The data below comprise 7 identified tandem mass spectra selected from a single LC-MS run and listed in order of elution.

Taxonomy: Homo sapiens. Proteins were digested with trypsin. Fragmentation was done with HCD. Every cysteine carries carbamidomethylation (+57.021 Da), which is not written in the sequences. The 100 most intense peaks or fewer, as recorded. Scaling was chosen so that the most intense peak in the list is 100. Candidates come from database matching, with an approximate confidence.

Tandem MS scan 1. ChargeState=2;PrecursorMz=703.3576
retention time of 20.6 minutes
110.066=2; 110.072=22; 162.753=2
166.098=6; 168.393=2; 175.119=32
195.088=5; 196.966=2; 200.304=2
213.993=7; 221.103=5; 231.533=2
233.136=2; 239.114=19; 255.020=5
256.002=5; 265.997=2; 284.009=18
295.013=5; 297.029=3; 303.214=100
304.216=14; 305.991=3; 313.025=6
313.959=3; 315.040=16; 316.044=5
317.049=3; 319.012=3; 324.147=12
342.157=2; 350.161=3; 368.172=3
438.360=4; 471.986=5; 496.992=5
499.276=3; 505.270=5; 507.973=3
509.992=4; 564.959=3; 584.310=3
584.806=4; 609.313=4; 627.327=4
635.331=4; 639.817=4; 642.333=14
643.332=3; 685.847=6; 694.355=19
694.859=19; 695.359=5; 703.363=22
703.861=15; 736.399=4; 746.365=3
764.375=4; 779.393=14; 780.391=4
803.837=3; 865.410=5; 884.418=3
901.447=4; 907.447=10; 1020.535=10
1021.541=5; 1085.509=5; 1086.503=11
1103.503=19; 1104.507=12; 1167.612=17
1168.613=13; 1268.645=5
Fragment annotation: 175.119 [y1] | 303.214 [y2] | 505.270 [y4] | 642.333 [y5] | 779.393 [y6] | 907.447 [y7] | 1020.535 [y8] | 1167.612 [y9] | 584.310 [y9++] | 1268.645 [y10] | 239.114 [b2] | 499.276 [b4] | 627.327 [b5] | 764.375 [b6] | 901.447 [b7] | 1103.503 [b9] | 221.103 [b2-H2O] | 368.172 [b3-H2O] | 609.313 [b5-H2O] | 746.365 [b6-H2O] | 884.418 [b7-NH3] | 1085.509 [b9-H2O] | 694.355 [prec-H2O++] | 703.363 [prec++] | 110.072 [immonium H] | 304.216 [y2 13C] | 584.806 [y9++ 13C] | 643.332 [y5 13C] | 694.859 [prec-H2O++ 13C] | 695.359 [prec-H2O++ 13C2] | 703.861 [prec++ 13C] | 780.391 [y6 13C] | 1021.541 [y8 13C] | 1104.507 [b9 13C] | 1168.613 [y9 13C]
Best hit: HTFLQHHSDKR
Posterior probability: 0.99
Lower-ranked matches: none found
Theoretical neutral mass: 1404.7011 Da
Organism: Homo sapiens
Residues the ladder does not order: S8-D9

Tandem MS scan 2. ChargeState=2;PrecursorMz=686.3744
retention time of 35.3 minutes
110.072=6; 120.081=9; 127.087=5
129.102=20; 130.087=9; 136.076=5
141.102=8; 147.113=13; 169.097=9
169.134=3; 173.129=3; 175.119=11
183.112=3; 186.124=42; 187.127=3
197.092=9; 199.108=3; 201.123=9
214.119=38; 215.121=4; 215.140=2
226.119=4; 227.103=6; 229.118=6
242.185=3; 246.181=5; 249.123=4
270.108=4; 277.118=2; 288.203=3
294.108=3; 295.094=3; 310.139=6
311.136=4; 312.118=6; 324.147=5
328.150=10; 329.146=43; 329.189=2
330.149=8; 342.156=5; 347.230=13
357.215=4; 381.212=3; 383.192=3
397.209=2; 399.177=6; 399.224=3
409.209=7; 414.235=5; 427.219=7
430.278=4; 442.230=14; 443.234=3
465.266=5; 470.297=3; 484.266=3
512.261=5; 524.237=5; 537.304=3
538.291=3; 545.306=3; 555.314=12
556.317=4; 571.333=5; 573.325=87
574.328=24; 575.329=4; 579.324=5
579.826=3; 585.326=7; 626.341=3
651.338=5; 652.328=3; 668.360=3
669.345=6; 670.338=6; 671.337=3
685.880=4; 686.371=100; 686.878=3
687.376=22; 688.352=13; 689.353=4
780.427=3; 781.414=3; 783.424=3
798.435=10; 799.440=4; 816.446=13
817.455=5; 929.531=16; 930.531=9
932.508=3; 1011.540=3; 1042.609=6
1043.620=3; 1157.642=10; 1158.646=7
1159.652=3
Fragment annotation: 147.113 [y1] | 246.181 [y2] | 347.230 [y3] | 573.325 [y5] | 688.352 [y6] | 816.446 [y7] | 929.531 [y8] | 465.266 [y8++] | 1042.609 [y9] | 1157.642 [y10] | 579.324 [y10++] | 214.119 [b2] | 329.146 [b3] | 442.230 [b4] | 555.314 [b5] | 798.435 [b7] | 129.102 [y1-H2O] | 130.087 [y1-NH3] | 670.338 [y6-H2O] | 197.092 [b2-NH3] | 311.136 [b3-H2O] | 312.118 [b3-NH3] | 537.304 [b5-H2O] | 538.291 [b5-NH3] | 780.427 [b7-H2O] | 781.414 [b7-NH3] | 186.124 [a2] | 414.235 [a4] | 685.880 [prec++] | 173.129 [int TV-CO] | 183.112 [int TV-H2O] | 199.108 [int PE-CO] | 201.123 [int TV] | 227.103 [int PE] | 229.118 [int DI] | 242.185 [int LK] | 310.139 [int PET-H2O] | 328.150 [int PET] | 357.215 [int LKD] | 427.219 [int PETV] | 470.297 [int DILK] | 187.127 [a2 13C] | 215.121 [b2 13C] | 330.149 [b3 13C] | 443.234 [b4 13C] | 556.317 [b5 13C] | 574.328 [y5 13C] | 575.329 [y5 13C2] | 579.826 [y10++ 13C] | 671.337 [y6-H2O 13C] | 689.353 [y6 13C] | 799.440 [b7 13C] | 817.455 [y7 13C] | 930.531 [y8 13C] | 1043.620 [y9 13C] | 1158.646 [y10 13C] | 1159.652 [y10 13C2]
Best hit: NVDILKDPETVK with an M+1 precursor
Posterior probability: 0.90
Lower-ranked matches: none found
Theoretical neutral mass: 1369.7453 Da
Organism: Homo sapiens
Residues the ladder does not order: N1-V2, P8-E9

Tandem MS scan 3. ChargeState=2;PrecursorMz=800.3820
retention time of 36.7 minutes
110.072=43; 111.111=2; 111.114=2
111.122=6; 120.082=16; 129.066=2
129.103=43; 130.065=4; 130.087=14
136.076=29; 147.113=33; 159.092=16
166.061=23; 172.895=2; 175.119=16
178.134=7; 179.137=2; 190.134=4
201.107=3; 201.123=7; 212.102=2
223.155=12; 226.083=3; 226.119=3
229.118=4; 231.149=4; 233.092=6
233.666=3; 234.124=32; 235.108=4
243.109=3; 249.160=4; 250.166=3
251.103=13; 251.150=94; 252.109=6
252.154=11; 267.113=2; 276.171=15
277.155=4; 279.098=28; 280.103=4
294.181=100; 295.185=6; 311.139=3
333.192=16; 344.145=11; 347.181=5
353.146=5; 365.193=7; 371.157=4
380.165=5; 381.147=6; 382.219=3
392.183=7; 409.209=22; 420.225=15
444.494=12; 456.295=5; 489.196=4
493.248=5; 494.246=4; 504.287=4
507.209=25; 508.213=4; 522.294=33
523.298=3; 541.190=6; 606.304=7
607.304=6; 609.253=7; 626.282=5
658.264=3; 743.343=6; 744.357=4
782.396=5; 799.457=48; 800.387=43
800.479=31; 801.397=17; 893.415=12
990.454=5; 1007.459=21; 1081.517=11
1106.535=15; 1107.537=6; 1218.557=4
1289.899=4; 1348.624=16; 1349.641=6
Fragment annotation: 147.113 [y1] | 333.192 [y2] | 420.225 [y3] | 606.304 [y4] | 893.415 [y7] | 1007.459 [y8] | 1106.535 [y9] | 1348.624 [y11] | 743.343 [y12++] | 251.150 [b2] | 365.193 [b3] | 493.248 [b4] | 129.103 [y1-H2O] | 130.087 [y1-NH3] | 347.181 [b3-H2O] | 223.155 [a2] | 380.165 [int HNQ] | 110.072 [immonium H] | 159.092 [immonium W] | 252.154 [b2 13C] | 607.304 [y4 13C] | 1107.537 [y9 13C]
Best hit: LHNQVNGTEWSWK with an M+1 precursor
Posterior probability: 0.85
Lower-ranked matches: LHNQ(deam)VNGTEWSWK - 0.05
Either deamidation, or the instrument picked a heavier isotope.
Theoretical neutral mass: 1597.7637 Da
Organism: Homo sapiens
Residues the ladder does not order: G7-E9

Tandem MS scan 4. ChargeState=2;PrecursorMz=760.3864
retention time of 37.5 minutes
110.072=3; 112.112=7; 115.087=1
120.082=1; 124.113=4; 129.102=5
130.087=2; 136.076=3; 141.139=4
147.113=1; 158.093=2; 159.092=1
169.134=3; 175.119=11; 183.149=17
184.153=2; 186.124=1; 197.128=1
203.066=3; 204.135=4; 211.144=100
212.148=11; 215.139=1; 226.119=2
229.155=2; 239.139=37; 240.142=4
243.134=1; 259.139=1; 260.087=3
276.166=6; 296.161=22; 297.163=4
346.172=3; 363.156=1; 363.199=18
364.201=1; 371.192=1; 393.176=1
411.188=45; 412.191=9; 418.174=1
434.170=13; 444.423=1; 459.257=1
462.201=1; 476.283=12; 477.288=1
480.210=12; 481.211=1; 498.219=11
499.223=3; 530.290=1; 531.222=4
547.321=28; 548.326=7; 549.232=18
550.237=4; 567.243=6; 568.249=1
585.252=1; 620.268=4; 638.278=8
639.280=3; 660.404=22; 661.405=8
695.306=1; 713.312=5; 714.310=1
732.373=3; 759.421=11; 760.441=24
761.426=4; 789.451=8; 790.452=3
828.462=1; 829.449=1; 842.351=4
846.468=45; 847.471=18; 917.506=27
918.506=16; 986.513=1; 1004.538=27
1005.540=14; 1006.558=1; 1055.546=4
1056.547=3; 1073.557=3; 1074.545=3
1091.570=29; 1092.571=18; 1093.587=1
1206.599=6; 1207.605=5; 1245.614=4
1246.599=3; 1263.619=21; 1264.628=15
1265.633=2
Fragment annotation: 175.119 [y1] | 276.166 [y2] | 363.199 [y3] | 476.283 [y4] | 547.321 [y5] | 660.404 [y6] | 789.451 [y7] | 846.468 [y8] | 917.506 [y9] | 459.257 [y9++] | 1004.538 [y10] | 1091.570 [y11] | 1206.599 [y12] | 1263.619 [y13] | 158.093 [y1-NH3] | 259.139 [y2-NH3] | 346.172 [y3-NH3] | 530.290 [y5-NH3] | 828.462 [y8-H2O] | 829.449 [y8-NH3] | 1073.557 [y11-H2O] | 1074.545 [y11-NH3] | 1245.614 [y13-H2O] | 1246.599 [y13-NH3] | 239.139 [b2-H2O] | 296.161 [b3-H2O] | 411.188 [b4-H2O] | 498.219 [b5-H2O] | 585.252 [b6-H2O] | 713.312 [b8-H2O] | 842.351 [b9-H2O] | 229.155 [a2] | 203.066 [int DS] | 215.139 [int EI-CO] | 243.134 [int EI] | 260.087 [int GDS] | 371.192 [int AGEI] | 240.142 [b2-H2O 13C] | 297.163 [b3-H2O 13C] | 364.201 [y3 13C] | 412.191 [b4-H2O 13C] | 477.288 [y4 13C] | 499.223 [b5-H2O 13C] | 548.326 [y5 13C] | 661.405 [y6 13C] | 714.310 [b8-H2O 13C] | 790.452 [y7 13C] | 847.471 [y8 13C] | 918.506 [y9 13C] | 1005.540 [y10 13C] | 1092.571 [y11 13C] | 1207.605 [y12 13C] | 1264.628 [y13 13C] | 1265.633 [y13 13C2]
Best hit: (ac)-TLGDSSAGEIALSTR
Posterior probability: 0.99
Lower-ranked matches: none found
Theoretical neutral mass: 1518.7526 Da
Organism: Homo sapiens
Residues the ladder does not order: T1-L2

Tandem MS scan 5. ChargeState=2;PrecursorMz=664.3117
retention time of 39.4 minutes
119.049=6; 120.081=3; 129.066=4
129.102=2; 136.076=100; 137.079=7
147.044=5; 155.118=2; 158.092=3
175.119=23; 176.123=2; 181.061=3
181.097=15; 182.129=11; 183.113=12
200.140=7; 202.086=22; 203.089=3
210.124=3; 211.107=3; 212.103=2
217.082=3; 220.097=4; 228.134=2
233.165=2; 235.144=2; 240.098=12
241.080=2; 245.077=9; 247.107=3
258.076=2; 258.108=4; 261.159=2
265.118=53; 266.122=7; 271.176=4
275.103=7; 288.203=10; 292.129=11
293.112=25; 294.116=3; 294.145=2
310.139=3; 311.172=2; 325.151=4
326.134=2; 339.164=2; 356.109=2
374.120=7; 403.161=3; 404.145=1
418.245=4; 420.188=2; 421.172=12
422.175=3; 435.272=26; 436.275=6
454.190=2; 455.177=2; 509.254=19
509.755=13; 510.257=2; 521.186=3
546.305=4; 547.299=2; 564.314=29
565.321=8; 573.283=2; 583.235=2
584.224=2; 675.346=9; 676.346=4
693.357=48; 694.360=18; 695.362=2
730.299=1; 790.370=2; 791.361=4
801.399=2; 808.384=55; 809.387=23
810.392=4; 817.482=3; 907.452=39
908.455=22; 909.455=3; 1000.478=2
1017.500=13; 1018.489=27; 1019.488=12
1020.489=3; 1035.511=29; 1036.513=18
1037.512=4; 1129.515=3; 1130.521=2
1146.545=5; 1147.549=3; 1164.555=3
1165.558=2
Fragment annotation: 175.119 [y1] | 288.203 [y2] | 435.272 [y3] | 564.314 [y4] | 693.357 [y5] | 808.384 [y6] | 907.452 [y7] | 1035.511 [y8] | 1164.555 [y9] | 293.112 [b2] | 421.172 [b3] | 158.092 [y1-NH3] | 271.176 [y2-NH3] | 418.245 [y3-NH3] | 546.305 [y4-H2O] | 675.346 [y5-H2O] | 790.370 [y6-H2O] | 791.361 [y6-NH3] | 1017.500 [y8-H2O] | 1018.489 [y8-NH3] | 509.254 [y8-H2O++] | 1146.545 [y9-H2O] | 275.103 [b2-H2O] | 403.161 [b3-H2O] | 404.145 [b3-NH3] | 265.118 [a2] | 200.140 [int QV-CO] | 217.082 [int DE-CO] | 228.134 [int QV] | 233.165 [int FL-CO] | 245.077 [int DE] | 258.108 [int Q(deam)Q] | 261.159 [int FL] | 356.109 [int DEE-H2O] | 374.120 [int DEE] | 521.186 [int DEEF] | 120.081 [immonium F] | 136.076 [immonium Y] | 137.079 [immonium Y 13C] | 176.123 [y1 13C] | 266.122 [a2 13C] | 294.116 [b2 13C] | 422.175 [b3 13C] | 436.275 [y3 13C] | 509.755 [y8-H2O++ 13C] | 510.257 [y8-H2O++ 13C2] | 565.321 [y4 13C] | 676.346 [y5-H2O 13C] | 694.360 [y5 13C] | 695.362 [y5 13C2] | 809.387 [y6 13C] | 810.392 [y6 13C2] | 908.455 [y7 13C] | 909.455 [y7 13C2] | 1019.488 [y8-NH3 13C] | 1020.489 [y8-NH3 13C2] | 1036.513 [y8 13C] | 1037.512 [y8 13C2] | 1147.549 [y9-H2O 13C] | 1165.558 [y9 13C]
Best hit: YQ(deam)QVDEEFLR
Posterior probability: 0.99
Lower-ranked matches: none found
Theoretical neutral mass: 1326.6092 Da
Organism: Homo sapiens
Residues the ladder does not order: none

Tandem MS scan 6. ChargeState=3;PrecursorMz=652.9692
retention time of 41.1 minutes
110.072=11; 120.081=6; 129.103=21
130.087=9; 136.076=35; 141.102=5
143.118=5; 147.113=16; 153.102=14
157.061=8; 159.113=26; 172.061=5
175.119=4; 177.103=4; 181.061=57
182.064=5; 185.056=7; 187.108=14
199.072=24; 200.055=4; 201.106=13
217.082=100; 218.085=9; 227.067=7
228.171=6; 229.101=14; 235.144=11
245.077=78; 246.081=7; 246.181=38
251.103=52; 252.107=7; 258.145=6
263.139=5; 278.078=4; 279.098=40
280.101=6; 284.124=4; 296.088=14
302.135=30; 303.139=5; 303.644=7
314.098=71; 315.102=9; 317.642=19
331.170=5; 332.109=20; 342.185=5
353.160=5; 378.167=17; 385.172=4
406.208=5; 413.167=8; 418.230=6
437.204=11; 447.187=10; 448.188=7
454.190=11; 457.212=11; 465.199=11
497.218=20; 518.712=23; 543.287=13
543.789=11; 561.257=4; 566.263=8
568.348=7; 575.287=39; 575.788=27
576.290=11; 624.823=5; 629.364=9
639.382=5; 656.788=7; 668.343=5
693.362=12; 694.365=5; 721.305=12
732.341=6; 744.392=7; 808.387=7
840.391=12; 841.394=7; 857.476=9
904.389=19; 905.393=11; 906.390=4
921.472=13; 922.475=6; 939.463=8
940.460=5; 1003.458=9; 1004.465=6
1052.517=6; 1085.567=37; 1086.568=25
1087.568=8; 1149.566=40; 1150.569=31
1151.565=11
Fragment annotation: 147.113 [y1] | 246.181 [y2] | 418.230 [y4] | 693.362 [y6] | 808.387 [y7] | 921.472 [y8] | 1052.517 [y9] | 1149.566 [y10] | 575.287 [y10++] | 624.823 [y11++] | 245.077 [b2] | 332.109 [b3] | 129.103 [y1-H2O] | 130.087 [y1-NH3] | 228.171 [y2-H2O] | 201.106 [y4-NH3++] | 629.364 [y6-CH4SO] | 744.392 [y7-CH4SO] | 857.476 [y8-CH4SO] | 1085.567 [y10-CH4SO] | 543.287 [y10-CH4SO++] | 227.067 [b2-H2O] | 314.098 [b3-H2O] | 413.167 [b4-H2O] | 217.082 [a2] | 284.124 [int SVD-H2O] | 302.135 [int SVD] | 342.185 [int PML] | 378.167 [int VDY] | 448.188 [int DM(ox)KG] | 457.212 [int PMLD] | 465.199 [int SVDY] | 732.341 [int PMLDM(ox)K] | 136.076 [immonium Y] | 218.085 [a2 13C] | 246.081 [b2 13C] | 303.139 [int SVD 13C] | 315.102 [b3-H2O 13C] | 543.789 [y10-CH4SO++ 13C] | 575.788 [y10++ 13C] | 576.290 [y10++ 13C2] | 694.365 [y6 13C] | 922.475 [y8 13C] | 1086.568 [y10-CH4SO 13C] | 1087.568 [y10-CH4SO 13C2] | 1150.569 [y10 13C] | 1151.565 [y10 13C2]
Best hit: DESVDYVPMLDM(ox)KGDVK
Posterior probability: 0.99
Lower-ranked matches: none found
Theoretical neutral mass: 1955.8856 Da
Organism: Homo sapiens
Residues the ladder does not order: D1-E2, V4-Y6, M12-K13, G14-D15

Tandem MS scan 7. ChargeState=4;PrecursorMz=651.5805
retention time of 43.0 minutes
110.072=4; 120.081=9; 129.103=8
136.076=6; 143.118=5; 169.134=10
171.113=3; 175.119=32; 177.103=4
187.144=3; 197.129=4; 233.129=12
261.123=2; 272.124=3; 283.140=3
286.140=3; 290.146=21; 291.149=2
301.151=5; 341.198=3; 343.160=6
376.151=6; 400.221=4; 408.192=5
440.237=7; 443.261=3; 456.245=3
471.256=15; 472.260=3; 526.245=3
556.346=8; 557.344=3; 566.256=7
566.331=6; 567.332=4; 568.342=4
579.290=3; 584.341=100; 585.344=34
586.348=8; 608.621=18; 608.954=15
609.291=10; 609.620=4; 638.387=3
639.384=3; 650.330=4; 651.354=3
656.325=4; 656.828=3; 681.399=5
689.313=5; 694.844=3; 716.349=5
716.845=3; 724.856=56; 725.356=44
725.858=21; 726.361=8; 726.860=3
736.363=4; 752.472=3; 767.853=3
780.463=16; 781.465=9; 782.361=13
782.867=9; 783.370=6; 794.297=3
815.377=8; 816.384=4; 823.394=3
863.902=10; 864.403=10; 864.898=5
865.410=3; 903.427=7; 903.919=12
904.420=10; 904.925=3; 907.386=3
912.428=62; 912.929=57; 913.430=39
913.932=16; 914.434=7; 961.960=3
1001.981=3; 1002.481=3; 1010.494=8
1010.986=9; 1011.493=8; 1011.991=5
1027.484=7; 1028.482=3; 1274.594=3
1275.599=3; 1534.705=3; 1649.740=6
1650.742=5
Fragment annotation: 175.119 [y1] | 290.146 [y2] | 566.256 [y4] | 736.363 [y6] | 823.394 [y7] | 1027.484 [y9] | 656.325 [y11++] | 724.856 [y12++] | 863.902 [y14++] | 912.428 [y15++] | 608.621 [y15+++] | 961.960 [y16++] | 1010.494 [y17++] | 301.151 [b3] | 400.221 [b4] | 471.256 [b5] | 584.341 [b6] | 681.399 [b7] | 341.198 [b7++] | 780.463 [b8] | 716.349 [y12-NH3++] | 903.427 [y15-H2O++] | 903.919 [y15-NH3++] | 283.140 [b3-H2O] | 566.331 [b6-H2O] | 443.261 [a5] | 556.346 [a6] | 752.472 [a8] | 143.118 [int VA-CO] | 169.134 [int PV-CO] | 171.113 [int VA] | 197.129 [int PV] | 233.129 [int PY-CO] | 261.123 [int PY] | 272.124 [int GDV] | 286.140 [int DVA] | 343.160 [int GDVA] | 376.151 [int PYD] | 110.072 [immonium H] | 120.081 [immonium F] | 136.076 [immonium Y] | 291.149 [y2 13C] | 472.260 [b5 13C] | 557.344 [a6 13C] | 567.332 [b6-H2O 13C] | 585.344 [b6 13C] | 586.348 [b6 13C2] | 608.954 [y15+++ 13C] | 609.291 [y15+++ 13C2] | 609.620 [y15+++ 13C3] | 656.828 [y11++ 13C] | 716.845 [y12-NH3++ 13C] | 725.356 [y12++ 13C] | 725.858 [y12++ 13C2] | 726.361 [y12++ 13C3] | 781.465 [b8 13C] | 864.403 [y14++ 13C] | 864.898 [y14++ 13C2] | 904.420 [y15-NH3++ 13C] | 904.925 [y15-NH3++ 13C2] | 912.929 [y15++ 13C] | 913.430 [y15++ 13C2] | 913.932 [y15++ 13C3] | 1010.986 [y17++ 13C] | 1011.493 [y17++ 13C2] | 1011.991 [y17++ 13C3] | 1028.482 [y9 13C]
Best hit: KGDVALPVPYDHQRGFSGIFEDR
Posterior probability: 0.99
Lower-ranked matches: none found
Theoretical neutral mass: 2602.2928 Da
Organism: Homo sapiens
Residues the ladder does not order: K1-D3, Y10-D11, Q13-R14, G15-F16, G18-I19, F20-E21